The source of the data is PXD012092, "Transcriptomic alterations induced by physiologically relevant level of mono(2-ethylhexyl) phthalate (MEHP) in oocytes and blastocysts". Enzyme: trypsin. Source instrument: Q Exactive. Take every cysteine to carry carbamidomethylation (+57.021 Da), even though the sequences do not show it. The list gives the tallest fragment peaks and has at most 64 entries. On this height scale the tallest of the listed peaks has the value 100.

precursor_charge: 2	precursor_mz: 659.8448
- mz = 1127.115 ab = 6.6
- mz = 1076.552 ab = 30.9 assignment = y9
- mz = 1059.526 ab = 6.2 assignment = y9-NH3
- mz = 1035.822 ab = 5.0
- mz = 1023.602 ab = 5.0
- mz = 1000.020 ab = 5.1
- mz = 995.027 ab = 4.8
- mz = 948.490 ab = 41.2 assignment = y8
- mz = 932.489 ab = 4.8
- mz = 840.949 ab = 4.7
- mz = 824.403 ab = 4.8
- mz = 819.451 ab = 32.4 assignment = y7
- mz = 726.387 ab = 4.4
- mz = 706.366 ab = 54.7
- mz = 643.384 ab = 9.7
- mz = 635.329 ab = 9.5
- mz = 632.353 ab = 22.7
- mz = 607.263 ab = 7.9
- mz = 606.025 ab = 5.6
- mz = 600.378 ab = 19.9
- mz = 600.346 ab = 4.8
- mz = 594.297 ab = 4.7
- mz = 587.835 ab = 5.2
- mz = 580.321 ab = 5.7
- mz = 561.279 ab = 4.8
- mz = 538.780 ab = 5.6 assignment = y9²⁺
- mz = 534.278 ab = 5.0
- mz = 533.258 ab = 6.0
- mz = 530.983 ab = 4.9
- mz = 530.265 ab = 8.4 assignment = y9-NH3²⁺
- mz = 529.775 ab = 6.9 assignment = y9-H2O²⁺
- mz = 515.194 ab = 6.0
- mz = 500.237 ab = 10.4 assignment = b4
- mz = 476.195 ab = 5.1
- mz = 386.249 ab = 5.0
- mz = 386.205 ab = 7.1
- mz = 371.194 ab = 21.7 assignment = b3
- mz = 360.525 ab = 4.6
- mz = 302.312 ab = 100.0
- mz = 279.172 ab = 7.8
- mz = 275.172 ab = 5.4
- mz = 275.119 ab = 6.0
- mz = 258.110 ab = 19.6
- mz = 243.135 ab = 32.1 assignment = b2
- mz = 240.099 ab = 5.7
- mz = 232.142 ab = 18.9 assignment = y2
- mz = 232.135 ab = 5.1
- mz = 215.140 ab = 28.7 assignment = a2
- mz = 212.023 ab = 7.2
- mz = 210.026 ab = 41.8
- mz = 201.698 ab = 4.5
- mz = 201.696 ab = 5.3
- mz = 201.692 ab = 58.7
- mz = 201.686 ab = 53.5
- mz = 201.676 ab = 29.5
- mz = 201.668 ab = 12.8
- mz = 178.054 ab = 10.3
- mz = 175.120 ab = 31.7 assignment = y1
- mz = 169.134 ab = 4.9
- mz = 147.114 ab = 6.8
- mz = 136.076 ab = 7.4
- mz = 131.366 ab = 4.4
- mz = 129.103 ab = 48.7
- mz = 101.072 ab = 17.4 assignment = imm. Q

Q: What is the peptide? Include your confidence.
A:
  ELQENLKTMGR - strong